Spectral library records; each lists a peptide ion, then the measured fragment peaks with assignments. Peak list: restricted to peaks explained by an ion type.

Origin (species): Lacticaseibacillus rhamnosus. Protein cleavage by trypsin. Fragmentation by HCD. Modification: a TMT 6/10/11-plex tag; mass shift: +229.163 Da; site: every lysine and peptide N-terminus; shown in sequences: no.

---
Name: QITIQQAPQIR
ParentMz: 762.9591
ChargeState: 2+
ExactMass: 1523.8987
mz_array: [175.119,230.170,330.234,358.229,471.316,496.288,513.314,572.360,584.351,685.442,712.411,754.447,813.500,840.470,941.562,953.553,1012.598,1054.600,1167.692]
intensity_array: [54,100,27,100,44,38,19,34,15,25,19,30,27,28,31,17,46,54,43]
label: ["y(1)","intact tag","a(1)","b(1)","b(2)","y(4)-NH3","y(4)","b(3)","y(5)","b(4)","y(6)","p-NH3++","b(5)","y(7)","b(6)","y(8)","b(7)","y(9)","y(10)"]
P(correct): 99%